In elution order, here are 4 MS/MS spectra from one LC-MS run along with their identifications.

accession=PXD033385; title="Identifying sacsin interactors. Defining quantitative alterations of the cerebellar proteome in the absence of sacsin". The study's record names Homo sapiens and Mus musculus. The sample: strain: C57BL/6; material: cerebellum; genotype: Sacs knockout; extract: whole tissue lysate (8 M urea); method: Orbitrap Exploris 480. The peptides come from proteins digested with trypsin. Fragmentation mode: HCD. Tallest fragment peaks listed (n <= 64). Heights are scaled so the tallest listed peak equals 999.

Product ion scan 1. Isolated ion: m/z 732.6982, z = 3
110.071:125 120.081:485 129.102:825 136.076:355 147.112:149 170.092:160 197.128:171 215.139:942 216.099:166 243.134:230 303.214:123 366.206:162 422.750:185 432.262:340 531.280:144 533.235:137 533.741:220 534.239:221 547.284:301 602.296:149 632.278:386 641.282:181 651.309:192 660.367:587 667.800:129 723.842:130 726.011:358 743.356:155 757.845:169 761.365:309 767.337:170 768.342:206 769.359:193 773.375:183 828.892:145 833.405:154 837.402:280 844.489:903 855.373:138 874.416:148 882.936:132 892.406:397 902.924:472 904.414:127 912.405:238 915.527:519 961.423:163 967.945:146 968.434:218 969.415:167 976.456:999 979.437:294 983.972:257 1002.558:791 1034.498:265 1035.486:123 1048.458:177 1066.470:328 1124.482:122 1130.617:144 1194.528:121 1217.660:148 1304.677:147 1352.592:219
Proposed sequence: KTSDVETMSSQSALALDERK
Estimated confidence: 99%
Also possible: none close
Mods: none
Protein match: Microtubule-associated protein 1B (Map1b, P14873)
Position in protein: 1472-1491
Taxon: Mus musculus
Ions assigned:
| m/z | ion |
|---|---|
| 129.102 | y1-H2O |
| 147.112 | y1 |
| 216.099 | int(SQ) |
| 303.214 | y2 |
| 366.206 | y6++ |
| 422.750 | y7++ |
| 432.262 | y3 |
| 531.280 | b5 |
| 533.741 | b10++ |
| 534.239 | b10++ isotope |
| 547.284 | y4 |
| 632.278 | b12-H2O++ |
| 641.282 | b12++ |
| 660.367 | y5 |
| 667.800 | b13-H2O++ |
| 743.356 | b7-H2O |
| 761.365 | b7 |
| 833.405 | y15++ |
| 844.489 | y7 |
| 874.416 | b17-NH3++ |
| 892.406 | b8 |
| 915.527 | y8 |
| 961.423 | b9-H2O |
| 979.437 | b9 |
| 983.972 | y18++ |
| 1002.558 | y9 |
| 1034.498 | y19++ |
| 1048.458 | b10-H2O |
| 1066.470 | b10 |
| 1130.617 | y10 |
| 1194.528 | b11 |
| 1217.660 | y11 |
| 1304.677 | y12 |
| 1352.592 | b13 |

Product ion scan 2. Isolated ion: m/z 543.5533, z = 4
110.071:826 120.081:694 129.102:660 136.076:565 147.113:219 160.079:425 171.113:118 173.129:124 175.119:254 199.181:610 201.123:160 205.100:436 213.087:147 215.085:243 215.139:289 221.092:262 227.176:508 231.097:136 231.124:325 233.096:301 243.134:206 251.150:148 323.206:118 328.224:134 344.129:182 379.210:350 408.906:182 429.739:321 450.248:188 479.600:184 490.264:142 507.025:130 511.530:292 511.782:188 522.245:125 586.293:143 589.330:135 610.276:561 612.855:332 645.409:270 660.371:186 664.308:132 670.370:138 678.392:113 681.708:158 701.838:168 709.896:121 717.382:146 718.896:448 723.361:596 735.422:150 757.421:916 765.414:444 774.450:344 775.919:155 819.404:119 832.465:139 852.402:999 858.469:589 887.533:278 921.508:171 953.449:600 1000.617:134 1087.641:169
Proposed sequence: KHLEINPDHSIIETLRQK
Estimated confidence: 99%
Also possible: none close
Mods: none
Ions assigned:
| m/z | ion |
|---|---|
| 110.071 | H immonium |
| 129.102 | y1-H2O |
| 147.113 | y1 |
| 323.206 | y5++ |
| 379.210 | y6-NH3++ |
| 408.906 | y10+++ |
| 479.600 | y12+++ |
| 511.530 | y17++++ |
| 511.782 | y17++++ isotope |
| 586.293 | b10++ |
| 612.855 | y10++ |
| 645.409 | y5 |
| 670.370 | y11++ |
| 681.708 | y17+++ |
| 709.896 | y12-H2O++ |
| 718.896 | y12++ |
| 735.422 | b6 |
| 757.421 | y6-NH3 |
| 774.450 | y6 |
| 775.919 | y13++ |
| 832.465 | b7 |
| 887.533 | y7 |
| 1000.617 | y8 |
| 1087.641 | y9 |
Probably co-isolated: LITPAVVSER [z=2] - y1 175.119, b2 227.176, b3 328.224, y4 490.264, y5 589.330, y6 660.371, y8 858.469

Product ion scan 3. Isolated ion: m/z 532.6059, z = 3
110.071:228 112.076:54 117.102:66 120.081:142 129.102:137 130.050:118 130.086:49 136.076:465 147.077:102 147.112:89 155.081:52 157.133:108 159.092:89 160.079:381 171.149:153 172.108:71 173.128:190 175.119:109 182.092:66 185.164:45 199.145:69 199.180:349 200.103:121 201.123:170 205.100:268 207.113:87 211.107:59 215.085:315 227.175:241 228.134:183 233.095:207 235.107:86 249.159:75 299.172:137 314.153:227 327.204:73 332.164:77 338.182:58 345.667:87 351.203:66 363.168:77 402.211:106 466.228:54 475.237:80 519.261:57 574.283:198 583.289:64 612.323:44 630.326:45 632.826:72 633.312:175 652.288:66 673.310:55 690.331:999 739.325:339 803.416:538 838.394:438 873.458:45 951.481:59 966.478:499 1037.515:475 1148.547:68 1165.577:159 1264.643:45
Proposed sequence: MTVVQAYIGGTHYR
Estimated confidence: 99%
Also possible: none close
Mods: none
Protein match: Plasma membrane calcium-transporting ATPase 4 (Atp2b4, Q6Q477)
Position in protein: 476-489
Taxon: Mus musculus
Ions assigned:
| m/z | ion |
|---|---|
| 110.071 | H immonium |
| 136.076 | Y immonium |
| 171.149 | int(VV-CO) |
| 172.108 | int(QA-CO) |
| 173.128 | int(TV-CO) |
| 175.119 | y1 |
| 199.145 | int(VV) |
| 200.103 | int(QA) |
| 201.123 | int(TV) |
| 205.100 | a2 |
| 207.113 | int(AY-CO) |
| 215.085 | b2-H2O |
| 228.134 | int(VQ) |
| 233.095 | b2 |
| 235.107 | int(AY) |
| 299.172 | int(VQA) |
| 314.153 | b3-H2O |
| 327.204 | int(VVQ) |
| 332.164 | b3 |
| 338.182 | y2 |
| 345.667 | y6++ |
| 363.168 | int(QAY) |
| 402.211 | y7++ |
| 475.237 | y3 |
| 519.261 | y9++ |
| 574.283 | y10-H2O++ |
| 583.289 | y10++ |
| 612.323 | b6-H2O |
| 630.326 | b6 |
| 632.826 | y11++ |
| 633.312 | y5 |
| 673.310 | y6-NH3 |
| 690.331 | y6 |
| 803.416 | y7 |
| 966.478 | y8 |
| 1037.515 | y9 |
| 1148.547 | y10-NH3 |
| 1165.577 | y10 |
| 1264.643 | y11 |
Probably co-isolated: LLVSADDFGK [z=2] - y1 147.112, b2 227.175, y3 351.203, y4 466.228, y7 739.325, y8 838.394, y9 951.481

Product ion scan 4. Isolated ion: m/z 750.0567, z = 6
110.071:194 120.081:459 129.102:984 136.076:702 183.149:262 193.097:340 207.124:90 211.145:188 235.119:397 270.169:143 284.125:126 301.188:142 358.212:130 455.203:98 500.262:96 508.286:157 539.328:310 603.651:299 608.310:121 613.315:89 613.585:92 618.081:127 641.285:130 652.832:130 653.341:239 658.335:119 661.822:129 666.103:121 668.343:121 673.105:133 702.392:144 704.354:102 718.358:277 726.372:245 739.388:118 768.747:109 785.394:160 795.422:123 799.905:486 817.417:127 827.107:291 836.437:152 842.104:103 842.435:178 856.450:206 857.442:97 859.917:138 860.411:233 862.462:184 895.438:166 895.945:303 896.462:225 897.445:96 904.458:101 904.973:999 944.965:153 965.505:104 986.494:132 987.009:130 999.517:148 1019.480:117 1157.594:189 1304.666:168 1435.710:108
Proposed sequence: GYPHWPARIDELPEGAVKPPANKYPIFFFGTHETAFLGPK
Estimated confidence: 90%
Also possible: none close
Mods: none
Ions assigned:
| m/z | ion |
|---|---|
| 110.071 | H immonium |
| 120.081 | F immonium |
| 129.102 | y1-H2O |
| 136.076 | Y immonium |
| 183.149 | int(LP-CO) |
| 193.097 | a2 |
| 207.124 | int(PH-CO) |
| 211.145 | int(LP) |
| 235.119 | int(PH) |
| 284.125 | int(PEG) |
| 301.188 | y3 |
| 358.212 | y7-H2O++ |
| 455.203 | b4 |
| 500.262 | y9++ |
| 508.286 | int(PPANK) |
| 603.651 | y16+++ |
| 641.285 | b5 |
| 652.832 | y12++ |
| 661.822 | b11++ |
| 718.358 | b12++ |
| 726.372 | y13++ |
| 799.905 | y14++ |
| 827.107 | y22+++ |
| 842.104 | b23+++ |
| 842.435 | b23+++ isotope |
| 856.450 | y15++ |
| 859.917 | b15++ |
| 862.462 | y8 |
| 895.438 | b16++ |
| 895.945 | b16++ isotope |
| 896.462 | b24+++ |
| 904.973 | y16++ |
| 944.965 | b17++ |
| 986.494 | y17++ |
| 999.517 | y9 |
| 1157.594 | y11 |
| 1304.666 | y12 |
| 1435.710 | b12 |
Probably co-isolated: SGDAAIVDMVPGKPMC[Carbamidomethyl]VESFSDYPPLGR [z=4] - y5 539.328, y6 702.392, y7 817.417, y8 904.458